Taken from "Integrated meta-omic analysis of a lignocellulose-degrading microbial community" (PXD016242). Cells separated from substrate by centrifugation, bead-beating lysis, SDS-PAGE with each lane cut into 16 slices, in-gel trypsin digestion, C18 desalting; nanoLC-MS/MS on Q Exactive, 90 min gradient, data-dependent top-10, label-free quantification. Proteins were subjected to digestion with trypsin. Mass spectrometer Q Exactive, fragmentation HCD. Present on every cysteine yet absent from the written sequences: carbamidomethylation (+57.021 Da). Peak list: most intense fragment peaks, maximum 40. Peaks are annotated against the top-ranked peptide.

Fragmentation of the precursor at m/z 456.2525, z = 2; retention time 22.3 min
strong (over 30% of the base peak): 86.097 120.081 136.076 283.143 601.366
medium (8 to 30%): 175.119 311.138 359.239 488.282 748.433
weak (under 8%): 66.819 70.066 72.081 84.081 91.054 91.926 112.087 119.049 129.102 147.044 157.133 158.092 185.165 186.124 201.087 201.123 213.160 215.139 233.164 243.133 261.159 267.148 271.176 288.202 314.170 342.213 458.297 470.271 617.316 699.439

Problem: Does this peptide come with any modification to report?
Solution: No modifications to list.

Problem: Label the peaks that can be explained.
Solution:
y1 +R 175.119
y2 +L 288.202
y3 +A 359.239
y4 +E 488.282
y5 +I 601.366
y6 +F 748.433
b2 +YF 311.138
y1-NH3 158.092
y2-NH3 271.176
y3-NH3 342.213
y4-H2O 470.271
a2 283.143
internal EA 201.087
internal IE-CO 215.139
internal FI-CO 233.164
internal IE 243.133
internal FI 261.159
internal IEA 314.170
imm. L/I 86.097
imm. R-NH3 112.087
imm. F 120.081
imm. Y 136.076

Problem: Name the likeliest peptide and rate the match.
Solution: YFIEALR
Conf.: 99%

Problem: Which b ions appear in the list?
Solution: b2.

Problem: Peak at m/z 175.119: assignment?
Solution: The ion y1 gives the peak at m/z 175.119; it corresponds to the last residue (R), charge 1+.